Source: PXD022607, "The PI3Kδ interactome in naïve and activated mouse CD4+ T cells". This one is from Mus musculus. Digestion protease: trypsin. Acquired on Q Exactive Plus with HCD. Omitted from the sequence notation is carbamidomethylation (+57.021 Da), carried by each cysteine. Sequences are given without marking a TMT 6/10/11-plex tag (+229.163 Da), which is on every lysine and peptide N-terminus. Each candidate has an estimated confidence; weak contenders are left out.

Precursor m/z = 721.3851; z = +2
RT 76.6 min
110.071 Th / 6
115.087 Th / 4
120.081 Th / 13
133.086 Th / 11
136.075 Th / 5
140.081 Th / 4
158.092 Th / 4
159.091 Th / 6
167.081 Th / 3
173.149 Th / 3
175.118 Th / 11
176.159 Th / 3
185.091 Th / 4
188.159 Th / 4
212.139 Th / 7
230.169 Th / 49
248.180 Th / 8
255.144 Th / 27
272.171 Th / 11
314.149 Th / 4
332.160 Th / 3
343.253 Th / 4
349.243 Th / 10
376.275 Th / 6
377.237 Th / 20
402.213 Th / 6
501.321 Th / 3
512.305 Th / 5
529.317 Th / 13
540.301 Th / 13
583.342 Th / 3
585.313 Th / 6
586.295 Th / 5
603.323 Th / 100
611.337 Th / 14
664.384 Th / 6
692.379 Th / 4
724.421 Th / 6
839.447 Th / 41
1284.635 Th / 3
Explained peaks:
- 175.118: y1
- 272.171: y2
- 603.323: y5
- 377.237: b1
- 540.301: b2
- 611.337: b3
- 724.421: b4
- 839.447: b5
- 158.092: y1-NH3
- 255.144: y2-NH3
- 402.213: y3-NH3
- 585.313: y5-H2O
- 586.295: y5-NH3
- 349.243: a1
- 512.305: a2
- 583.342: a3
- 167.081: int. PS-H2O
- 185.091: int. PS
- 314.149: int. PSF-H2O
- 332.160: int. PSF
- 120.081: imm. F
- 136.075: imm. Y
- 230.169: whole tag
Plausible peptides:
1. FYALDPSFPR (0.99)
Elemental formula: C67[13C]4H101N14[15N]O17
Precursor error: -3.3 ppm
Explained intensity: 79%
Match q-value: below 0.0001
Protein: RNA cytosine C(5)-methyltransferase NSUN2 (Nsun2, Q1HFZ0)
Residues: 535-544
Taxon: Mus musculus
Precursor neutral mass: 1440.756 Da
Order not shown by the fragments: P6-F8